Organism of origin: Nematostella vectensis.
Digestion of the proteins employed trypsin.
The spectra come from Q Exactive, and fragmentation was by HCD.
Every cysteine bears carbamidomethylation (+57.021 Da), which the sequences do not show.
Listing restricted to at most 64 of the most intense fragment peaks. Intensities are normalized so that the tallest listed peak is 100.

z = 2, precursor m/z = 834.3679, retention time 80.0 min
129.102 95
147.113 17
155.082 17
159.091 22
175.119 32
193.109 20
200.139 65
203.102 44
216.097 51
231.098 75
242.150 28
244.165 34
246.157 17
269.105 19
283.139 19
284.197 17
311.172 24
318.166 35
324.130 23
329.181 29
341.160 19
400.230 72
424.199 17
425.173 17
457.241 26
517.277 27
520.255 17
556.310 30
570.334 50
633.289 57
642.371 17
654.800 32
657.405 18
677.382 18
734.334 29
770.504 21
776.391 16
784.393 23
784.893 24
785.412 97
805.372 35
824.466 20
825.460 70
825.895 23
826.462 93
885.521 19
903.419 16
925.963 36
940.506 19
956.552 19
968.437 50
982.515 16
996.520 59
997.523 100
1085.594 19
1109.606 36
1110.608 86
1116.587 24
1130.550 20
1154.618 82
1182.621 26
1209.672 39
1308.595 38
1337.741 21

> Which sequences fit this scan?
TEEPGWYATPEEMK (firm)

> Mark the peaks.
129.10 -> y1-H2O; 231.10 -> b2; 633.29 -> y5; 968.44 -> y8; 203.10 -> a2; 1308.60 -> y11; 805.37 -> y7; 654.80 -> y11++; 734.33 -> y6; 159.09 -> W immonium; 147.11 -> y1

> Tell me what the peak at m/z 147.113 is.
m/z 147.113 represents y1, namely the last residue (K), charge 1+.

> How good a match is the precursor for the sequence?
Expected m/z 834.3665; deviation +1.7 ppm.

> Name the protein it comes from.
Uncharacterized protein (NEMVEDRAFT_v1g206996, A7S577), residues 150 to 163.

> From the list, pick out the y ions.
y1, y5, y6, y7, y8 and y11.